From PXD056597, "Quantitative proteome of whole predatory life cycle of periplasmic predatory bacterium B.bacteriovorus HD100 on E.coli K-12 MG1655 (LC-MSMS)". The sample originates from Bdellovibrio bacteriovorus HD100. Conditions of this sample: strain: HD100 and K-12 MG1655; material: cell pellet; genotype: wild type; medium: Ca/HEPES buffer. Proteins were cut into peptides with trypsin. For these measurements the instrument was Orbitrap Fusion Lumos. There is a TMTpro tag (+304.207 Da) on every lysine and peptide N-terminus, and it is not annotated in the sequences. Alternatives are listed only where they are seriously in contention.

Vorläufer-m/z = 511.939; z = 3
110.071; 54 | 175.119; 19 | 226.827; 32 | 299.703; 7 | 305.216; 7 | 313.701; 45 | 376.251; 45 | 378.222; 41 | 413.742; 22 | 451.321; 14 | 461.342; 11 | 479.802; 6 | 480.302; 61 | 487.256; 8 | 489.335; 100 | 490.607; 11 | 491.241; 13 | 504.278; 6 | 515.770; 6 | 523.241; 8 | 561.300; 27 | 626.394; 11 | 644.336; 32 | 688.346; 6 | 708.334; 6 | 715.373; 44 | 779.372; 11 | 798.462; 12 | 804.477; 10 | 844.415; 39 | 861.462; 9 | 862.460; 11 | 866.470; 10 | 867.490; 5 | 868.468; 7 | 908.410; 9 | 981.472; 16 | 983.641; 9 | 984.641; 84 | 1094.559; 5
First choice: AIHEAM(ox)GSLER (0.99)
Modified residues: oxidation on M6 | Calculated mass: 1532.7942 Da | Protein: Methyl-accepting chemotaxis protein (Bd3092, Q6MIQ9) | Protein's organism: Bdellovibrio bacteriovorus | Observed mass: 1532.795 Da | Order not fixed by the main ion series: S8-E10
Identified fragments:
175.119: y1
504.278: y4
561.300: y5
708.334: y6
779.372: y7
908.410: y8
523.241: y9^2
376.251: b1
489.335: b2
626.394: b3
313.701: b3^2
378.222: b4^2
413.742: b5^2
487.256: b6^2
515.770: b7^2
644.336: y6-64
715.373: y7-64
844.415: y8-64
981.472: y9-64
491.241: y9-64^2
1094.559: y10-64
461.342: a2
490.607: prec-64^3
110.071: imm. H
305.216: intact tag